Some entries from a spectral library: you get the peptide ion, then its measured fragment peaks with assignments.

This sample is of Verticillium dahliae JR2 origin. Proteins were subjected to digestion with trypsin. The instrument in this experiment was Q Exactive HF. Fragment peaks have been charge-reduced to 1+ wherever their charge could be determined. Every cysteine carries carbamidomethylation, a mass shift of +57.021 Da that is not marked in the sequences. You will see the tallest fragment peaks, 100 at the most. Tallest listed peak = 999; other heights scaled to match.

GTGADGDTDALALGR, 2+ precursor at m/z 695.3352
101.072 = 115 int GA-CO,
102.091 = 108,
126.372 = 71,
129.066 = 140 int GA,
131.082 = 168 a2+,
141.066 = 385 b2-H2O+,
159.077 = 297 b2+,
173.128 = 133,
175.119 = 186 y1+,
185.092 = 124,
187.072 = 87 int AD,
188.422 = 76,
198.088 = 999 b3-H2O+,
207.892 = 87,
216.098 = 354 b3+,
222.818 = 170,
232.141 = 615 y2+,
241.130 = 108,
244.093 = 354 int GAD,
259.140 = 458,
269.125 = 117 b4-H2O+,
288.083 = 131 int DGD,
303.178 = 85,
305.106 = 93,
345.223 = 375 y3+,
381.183 = 129,
384.149 = 82 b5-H2O+,
416.140 = 113,
416.261 = 761 y4+,
529.348 = 334 y5+,
600.382 = 715 y6+,
686.782 = 105,
692.040 = 77,
715.407 = 350 y7+,
751.374 = 112,
816.459 = 862 y8+,
931.476 = 167 y9+,
988.511 = 703 y10+,
1103.540 = 521 y11+
Match confidence: confident, 99%

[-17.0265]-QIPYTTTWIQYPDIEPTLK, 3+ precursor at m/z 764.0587
159.092 = 100 immonium W,
181.097 = 20 int PT-H2O,
185.092 = 46 int PD-CO,
187.087 = 24,
197.128 = 58 a2+,
199.108 = 18 int PT,
201.124 = 11,
213.087 = 91 int PD,
225.123 = 16 b2+,
233.128 = 122 int PY-CO,
242.150 = 59 int IQ,
246.124 = 17,
247.107 = 32,
260.197 = 49 y2+,
261.123 = 83 int PY,
264.134 = 41,
272.176 = 35 int WI-CO,
288.134 = 55 int TW,
294.181 = 33 a3+,
300.172 = 21 int WI,
312.192 = 22 int PTL,
322.176 = 58 b3+,
326.171 = 46 int PDI,
334.176 = 33,
344.160 = 96 int PYT-H2O,
361.243 = 15 y3+,
362.171 = 135 int PYT,
371.171 = 38 int TTW-H2O,
371.229 = 21,
389.182 = 27 int TTW,
423.225 = 13,
427.199 = 40,
428.232 = 26 int WIQ,
440.287 = 64 y4-H2O+,
445.207 = 55,
455.213 = 98 int PDIE,
458.298 = 457 y4+,
463.219 = 24 int PYTT,
472.217 = 23,
485.241 = 23 b4+,
490.230 = 14 int TTTW,
502.259 = 12,
528.247 = 80,
546.256 = 85,
564.265 = 51 int PYTTT,
568.282 = 19 b5-H2O+,
569.333 = 50 y5-H2O+,
586.287 = 48 b5+,
587.349 = 58,
590.280 = 13,
603.304 = 15,
618.278 = 16,
635.303 = 24,
651.316 = 31,
653.315 = 26 int PDIEPT,
669.325 = 54 b6-H2O+,
688.333 = 20,
700.425 = 158 y6+,
704.342 = 18,
714.324 = 47,
722.353 = 42,
732.336 = 123,
734.357 = 22,
738.406 = 16,
748.384 = 22,
750.346 = 196 int PYTTTW,
752.360 = 100,
766.399 = 40,
770.372 = 81 b7-H2O+,
815.451 = 147 y7+,
819.399 = 10,
827.404 = 21,
835.436 = 11,
845.421 = 28,
863.431 = 61,
894.485 = 24,
912.504 = 999 y8+,
929.450 = 18,
938.438 = 12,
956.452 = 102 b8-H2O+,
973.474 = 31,
991.489 = 42,
1057.542 = 18,
1075.567 = 226 y9+,
1185.617 = 12 y10-H2O+,
1186.600 = 72 y10-NH3+,
1203.622 = 35 y10+,
1316.721 = 12 y11+,
1317.695 = 13
Match confidence: confident, 99%